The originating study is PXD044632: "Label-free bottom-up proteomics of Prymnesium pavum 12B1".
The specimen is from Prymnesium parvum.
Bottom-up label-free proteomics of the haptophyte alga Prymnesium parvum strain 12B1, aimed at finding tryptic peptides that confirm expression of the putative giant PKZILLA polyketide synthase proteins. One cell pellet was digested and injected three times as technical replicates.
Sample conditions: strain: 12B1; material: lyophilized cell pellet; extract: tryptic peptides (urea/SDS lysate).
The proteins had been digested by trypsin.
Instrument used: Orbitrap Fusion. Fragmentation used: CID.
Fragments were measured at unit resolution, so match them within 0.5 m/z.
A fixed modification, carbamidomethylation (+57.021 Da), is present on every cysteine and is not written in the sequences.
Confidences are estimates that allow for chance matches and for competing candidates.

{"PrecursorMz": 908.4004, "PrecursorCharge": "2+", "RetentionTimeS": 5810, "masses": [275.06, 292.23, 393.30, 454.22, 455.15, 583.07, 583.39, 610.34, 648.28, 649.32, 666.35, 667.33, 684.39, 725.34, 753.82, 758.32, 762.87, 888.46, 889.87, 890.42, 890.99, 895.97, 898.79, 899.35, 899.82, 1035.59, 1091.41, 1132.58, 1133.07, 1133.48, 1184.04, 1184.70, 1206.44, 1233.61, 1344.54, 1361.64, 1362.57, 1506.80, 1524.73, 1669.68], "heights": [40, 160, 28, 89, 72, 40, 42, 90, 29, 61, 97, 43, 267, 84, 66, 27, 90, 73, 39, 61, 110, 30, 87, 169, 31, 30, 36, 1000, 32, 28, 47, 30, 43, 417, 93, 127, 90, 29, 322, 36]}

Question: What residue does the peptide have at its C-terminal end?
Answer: Lysine, symbol K.

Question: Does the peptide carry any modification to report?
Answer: None to report.

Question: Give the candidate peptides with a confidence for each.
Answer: YQYQTPFYDGVFCK [99%]

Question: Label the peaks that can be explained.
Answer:
| m/z | ion |
|---|---|
| 454.22 | y3 |
| 610.34 | y5 |
| 725.34 | y6 |
| 888.46 | y7 |
| 1035.59 | y8 |
| 1132.58 | y9 |
| 1233.61 | y10 |
| 1361.64 | y11 |
| 1524.73 | y12 |
| 762.87 | y12^2 |
| 292.23 | b2 |
| 583.39 | b4 |
| 684.39 | b5 |
| 1091.41 | b8 |
| 1206.44 | b9 |
| 1669.68 | b13 |
| 1506.80 | y12-H2O |
| 275.06 | b2-NH3 |
| 666.35 | b5-H2O |
| 1344.54 | b11-H2O or y11-NH3 |
| 899.35 | parent-H2O^2 |